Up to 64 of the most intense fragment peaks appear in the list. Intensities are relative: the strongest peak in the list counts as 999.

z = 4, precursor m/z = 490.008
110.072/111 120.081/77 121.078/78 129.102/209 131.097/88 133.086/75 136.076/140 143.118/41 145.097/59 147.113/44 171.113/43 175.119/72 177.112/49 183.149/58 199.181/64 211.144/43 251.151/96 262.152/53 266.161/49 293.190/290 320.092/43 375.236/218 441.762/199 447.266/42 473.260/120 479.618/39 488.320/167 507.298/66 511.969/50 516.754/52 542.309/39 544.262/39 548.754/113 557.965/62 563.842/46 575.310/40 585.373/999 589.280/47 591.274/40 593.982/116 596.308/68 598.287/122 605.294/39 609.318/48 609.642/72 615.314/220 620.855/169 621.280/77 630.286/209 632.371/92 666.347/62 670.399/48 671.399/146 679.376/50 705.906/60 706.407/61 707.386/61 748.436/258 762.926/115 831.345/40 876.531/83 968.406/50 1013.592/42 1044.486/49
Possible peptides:
#1 IGDM[+15.9949]NFHLHKYPLLSR | near certain, 99%
Formula: C89H137N25O23S | Calculated mass: 1956.0040 Da | Matched intensity: 61% | Cleavages seen: 15 of 15 | Taxon: Arabidopsis thaliana
Interpreted peaks:
- 110.072: Imm-H
- 120.081: Imm-F
- 136.076: Imm-Y
- 143.118: a2
- 171.113: b2
- 175.119: y1
- 183.149: int(PL-28)
- 211.144: int(PL)
- 251.151: int(HL)
- 262.152: y2
- 266.161: int(HK)
- 293.190: y5(2+)
- 320.092: int(GDM[+15.9949])
- 375.236: y3
- 488.320: y4
- 507.298: y8(2+)
- 542.309: int(LHKY)
- 557.965: y13(3+)
- 563.842: y9(2+)
- 585.373: y5
- 596.308: y14(3+)
- 605.294: b10(2+)
- 615.314: y15(3+)
- 630.286: b6-64
- 632.371: y10(2+)
- 705.906: y11(2+)
- 706.407: y11(2+)+i
- 748.436: y6
- 762.926: y12(2+)
- 831.345: b7
- 876.531: y7
- 1013.592: y8

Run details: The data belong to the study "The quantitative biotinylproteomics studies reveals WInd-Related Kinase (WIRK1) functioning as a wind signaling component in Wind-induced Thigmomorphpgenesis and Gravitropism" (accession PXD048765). This sample is of Arabidopsis thaliana origin. Aerial tissue urea extraction, streptavidin enrichment of biotinylproteins, SDS-PAGE in-gel trypsin digestion, streptavidin enrichment of biotinylpeptides, C18 nanoLC, Orbitrap Fusion Lumos, HCD, data-dependent acquisition. Conditions of this sample: material: aerial parts; treatment: wind 4 m/s for 5 min; genotype: MKK2-TurboID transgenic. Spectra were acquired on Orbitrap Fusion Lumos.